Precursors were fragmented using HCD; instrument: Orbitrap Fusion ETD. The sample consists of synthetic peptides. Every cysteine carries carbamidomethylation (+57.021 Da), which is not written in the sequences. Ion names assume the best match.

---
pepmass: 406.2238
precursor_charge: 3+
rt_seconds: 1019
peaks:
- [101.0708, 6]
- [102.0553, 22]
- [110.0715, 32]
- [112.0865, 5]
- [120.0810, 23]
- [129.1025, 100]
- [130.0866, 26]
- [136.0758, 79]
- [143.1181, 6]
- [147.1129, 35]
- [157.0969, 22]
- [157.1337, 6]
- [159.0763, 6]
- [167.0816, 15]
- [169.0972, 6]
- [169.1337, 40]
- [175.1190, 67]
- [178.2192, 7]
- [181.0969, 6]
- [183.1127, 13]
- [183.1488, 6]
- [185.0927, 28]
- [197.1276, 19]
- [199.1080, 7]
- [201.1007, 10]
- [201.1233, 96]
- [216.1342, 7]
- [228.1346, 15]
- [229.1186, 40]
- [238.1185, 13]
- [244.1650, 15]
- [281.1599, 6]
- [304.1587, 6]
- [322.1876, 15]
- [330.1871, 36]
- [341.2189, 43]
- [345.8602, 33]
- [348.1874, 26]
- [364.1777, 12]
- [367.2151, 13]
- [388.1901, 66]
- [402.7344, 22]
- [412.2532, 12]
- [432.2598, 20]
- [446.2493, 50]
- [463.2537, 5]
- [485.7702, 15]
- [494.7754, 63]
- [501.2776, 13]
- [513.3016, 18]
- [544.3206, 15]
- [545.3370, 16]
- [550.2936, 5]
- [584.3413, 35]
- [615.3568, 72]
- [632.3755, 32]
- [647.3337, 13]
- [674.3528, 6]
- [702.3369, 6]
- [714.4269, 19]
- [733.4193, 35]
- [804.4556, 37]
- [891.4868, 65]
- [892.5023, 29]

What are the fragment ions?
175.1190 y1 +R, 304.1587 y2 +E, 432.2598 y3 +K, 545.3370 y4 +L, 632.3755 y5 +S, 733.4193 y6 +T, 367.2151 y6²⁺, 804.4556 y7 +A, 402.7344 y7²⁺, 891.4868 y8 +S, 446.2493 y8²⁺, 494.7754 y9²⁺ +P, 330.1871 y9³⁺, 229.1186 b2 +VE, 615.3568 y5-NH3, 485.7702 y9-H2O²⁺, 550.2936 y10-H2O²⁺, 201.1233 a2, 157.0969 PS-CO internal, 159.0763 SA internal, 167.0816 PS-H2O internal, 185.0927 PS internal, 102.0553 imm E, 112.0865 imm R-NH3, 892.5023 y8 M+1

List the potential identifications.
VEPSATSLKER
Conf.: 0.99
Alternatives: n/a